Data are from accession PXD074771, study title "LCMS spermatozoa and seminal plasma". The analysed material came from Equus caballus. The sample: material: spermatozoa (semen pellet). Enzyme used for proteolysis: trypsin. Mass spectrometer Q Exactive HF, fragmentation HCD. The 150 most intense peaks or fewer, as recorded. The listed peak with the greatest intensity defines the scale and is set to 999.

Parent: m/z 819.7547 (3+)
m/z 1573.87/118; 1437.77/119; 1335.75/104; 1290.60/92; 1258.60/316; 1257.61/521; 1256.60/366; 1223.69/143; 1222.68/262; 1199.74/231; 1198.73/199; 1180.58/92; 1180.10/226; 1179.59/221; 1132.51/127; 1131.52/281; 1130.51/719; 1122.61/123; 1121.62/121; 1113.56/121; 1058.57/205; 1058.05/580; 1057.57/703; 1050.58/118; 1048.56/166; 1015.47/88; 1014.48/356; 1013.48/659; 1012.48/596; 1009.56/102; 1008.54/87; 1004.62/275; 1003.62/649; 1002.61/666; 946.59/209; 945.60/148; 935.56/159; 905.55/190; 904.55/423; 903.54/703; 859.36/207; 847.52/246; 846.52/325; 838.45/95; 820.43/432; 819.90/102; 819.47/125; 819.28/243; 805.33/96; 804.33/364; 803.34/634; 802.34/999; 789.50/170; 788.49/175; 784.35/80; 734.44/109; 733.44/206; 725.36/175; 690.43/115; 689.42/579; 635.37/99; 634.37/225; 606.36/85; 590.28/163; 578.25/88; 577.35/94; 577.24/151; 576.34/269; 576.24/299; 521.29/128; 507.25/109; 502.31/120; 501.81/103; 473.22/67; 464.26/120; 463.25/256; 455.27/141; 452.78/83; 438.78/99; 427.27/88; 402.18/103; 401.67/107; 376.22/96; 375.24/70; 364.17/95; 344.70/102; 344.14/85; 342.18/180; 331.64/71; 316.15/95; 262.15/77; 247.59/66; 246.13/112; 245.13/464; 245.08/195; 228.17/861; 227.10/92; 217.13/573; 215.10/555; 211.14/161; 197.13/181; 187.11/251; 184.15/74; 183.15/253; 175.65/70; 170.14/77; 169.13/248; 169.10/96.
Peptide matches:
- VDEPNSELHTLTADFVIISASAK | near certain, 99%
Theoretical neutral mass: 2456.2435 Da
Intensity explained: 20%
Bonds covered: 14 of 22
Organism: Equus caballus
Order taken from the database: P4-L8, H9-T10, A20-K23
Assigned peaks: 187.11 = a_2, 215.10 = b_2, 316.15 = a_3, 344.14 = b_3, 376.22 = y_4, 463.25 = y_5, 576.34 = y_6, 577.35 = y_6+i, 689.42 = y_7, 788.49 = y_8, 789.50 = y_8+i, 935.56 = y_9, 1048.56 = y_20-18^2, 1050.58 = y_10, 1057.57 = y_20^2, 1113.56 = y_21-17^2, 1121.62 = y_11, 1179.59 = y_22^2, 1180.10 = y_22^2+i, 1222.68 = y_12, 1223.69 = y_12+i, 1335.75 = y_13, 1573.87 = y_15